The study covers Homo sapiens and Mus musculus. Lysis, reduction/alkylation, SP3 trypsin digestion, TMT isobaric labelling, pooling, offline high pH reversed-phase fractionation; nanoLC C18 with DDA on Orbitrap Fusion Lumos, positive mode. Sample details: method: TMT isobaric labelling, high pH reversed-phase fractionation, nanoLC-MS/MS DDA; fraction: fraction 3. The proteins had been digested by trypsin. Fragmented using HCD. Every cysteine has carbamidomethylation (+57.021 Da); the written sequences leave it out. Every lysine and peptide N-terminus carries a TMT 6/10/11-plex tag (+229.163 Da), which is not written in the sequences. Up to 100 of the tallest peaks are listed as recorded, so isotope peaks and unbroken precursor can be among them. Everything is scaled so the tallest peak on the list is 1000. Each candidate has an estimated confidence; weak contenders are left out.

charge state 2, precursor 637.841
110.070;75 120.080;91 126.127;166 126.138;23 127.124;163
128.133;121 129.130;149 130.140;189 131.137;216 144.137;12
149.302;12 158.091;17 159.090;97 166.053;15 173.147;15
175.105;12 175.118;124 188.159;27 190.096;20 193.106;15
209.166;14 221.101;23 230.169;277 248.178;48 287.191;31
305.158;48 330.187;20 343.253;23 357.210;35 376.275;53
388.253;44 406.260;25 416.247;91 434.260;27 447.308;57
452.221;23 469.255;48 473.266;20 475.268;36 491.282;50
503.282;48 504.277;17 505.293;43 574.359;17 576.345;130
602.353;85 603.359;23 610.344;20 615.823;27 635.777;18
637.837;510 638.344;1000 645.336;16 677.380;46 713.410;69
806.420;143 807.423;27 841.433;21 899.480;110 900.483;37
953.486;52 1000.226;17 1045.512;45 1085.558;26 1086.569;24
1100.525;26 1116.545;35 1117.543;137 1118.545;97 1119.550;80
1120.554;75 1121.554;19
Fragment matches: y1 175.12, y3 469.26, y7 841.43, b1 287.19, b2 434.26, b3 505.29, b4 576.35, b5 677.38, b6 806.42, b7 953.49, y1-NH3 158.09, y2-NH3 305.16, y3-NH3 452.22, b2-H2O 416.25, a2 406.26, prec++ 637.84, imm(F) 120.08, tag ion 230.17, reporter ion 126.13, reporter ion 127.12, reporter ion 128.13, reporter ion 129.13, reporter ion 130.14, reporter ion 131.14, b6 isotope 807.42
Candidates, best first:
- GFAATEFFR - high, 99%
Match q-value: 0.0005; Organism: Mus musculus